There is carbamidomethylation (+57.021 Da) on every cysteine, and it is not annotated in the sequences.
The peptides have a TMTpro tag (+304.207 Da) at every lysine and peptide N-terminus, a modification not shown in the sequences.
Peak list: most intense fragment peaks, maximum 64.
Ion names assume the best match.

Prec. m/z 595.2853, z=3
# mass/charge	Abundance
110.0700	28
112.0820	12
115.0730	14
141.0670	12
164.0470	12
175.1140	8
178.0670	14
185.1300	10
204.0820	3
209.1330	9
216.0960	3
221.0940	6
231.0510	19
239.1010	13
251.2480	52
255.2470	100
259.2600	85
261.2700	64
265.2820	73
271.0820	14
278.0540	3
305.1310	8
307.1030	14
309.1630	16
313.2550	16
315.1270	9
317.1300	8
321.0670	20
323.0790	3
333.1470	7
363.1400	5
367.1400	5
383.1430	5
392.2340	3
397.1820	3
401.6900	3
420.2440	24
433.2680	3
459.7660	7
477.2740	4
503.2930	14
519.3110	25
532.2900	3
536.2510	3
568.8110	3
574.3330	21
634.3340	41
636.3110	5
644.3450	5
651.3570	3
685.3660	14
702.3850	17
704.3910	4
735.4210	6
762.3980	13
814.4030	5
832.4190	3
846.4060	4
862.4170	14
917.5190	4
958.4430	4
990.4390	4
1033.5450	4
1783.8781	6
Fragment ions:
b1	420.24
y4	503.29
b2	519.31
y5	574.33
b3	634.33
y6-NH3	685.37
y6	702.39
b4	762.40
y7	862.42
Rank 1: DVDQCCQALSQR
Certainty: almost certain
Modified residues: only the fixed ones
Monoisotopic mass: 1782.8314 Da
Mass error: +1.5 ppm
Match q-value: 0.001
Observed mass: 1782.834 Da
Order not shown by the fragments: L9-R12

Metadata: The biological material was derived from Cricetulus griseus. The sample: run type: fraction series; strain: CHO-K1 GS; material: cells; extract: tryptic peptides, high pH reversed-phase fraction; fraction: fraction 1. The peptides come from proteins digested with trypsin. Acquired on timsTOF Pro.